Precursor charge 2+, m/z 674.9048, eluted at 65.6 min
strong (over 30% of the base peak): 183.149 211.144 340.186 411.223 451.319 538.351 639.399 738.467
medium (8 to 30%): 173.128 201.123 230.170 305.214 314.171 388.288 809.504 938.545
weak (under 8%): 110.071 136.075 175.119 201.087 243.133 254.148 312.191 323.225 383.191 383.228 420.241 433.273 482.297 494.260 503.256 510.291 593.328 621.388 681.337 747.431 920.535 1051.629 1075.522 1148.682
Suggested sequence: TVPIEAVTSK[TMTpro]
Match probability: 0.99
Molecular formula: C54[13C]7H106N12[15N]2O19
Intensity explained: 85%
Cleavages seen: 8 of 9
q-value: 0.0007
Order taken from the database: T1-V2
Peak identities: 639.399 = y(3); 183.149 = int PI-CO; 340.186 = int PIE; 411.223 = int PIEA; 211.144 = int PI; 538.351 = y(2); 451.319 = y(1); 738.467 = y(4); 938.545 = y(6); 809.504 = y(5); 173.128 = a(2); 305.214 = cleaved tag; 201.123 = b(2); 314.171 = int IEA; 510.291 = int PIEAV; 920.535 = y(6)-H2O; 593.328 = b(6)-H2O; 201.087 = int EA; 243.133 = int IE; 1148.682 = y(8); 621.388 = y(3)-H2O; 1051.629 = y(7)

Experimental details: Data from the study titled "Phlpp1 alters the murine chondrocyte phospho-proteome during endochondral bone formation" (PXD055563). The sample material stems from Mus musculus. Cleavage enzyme: trypsin. Acquired on Orbitrap Fusion Lumos.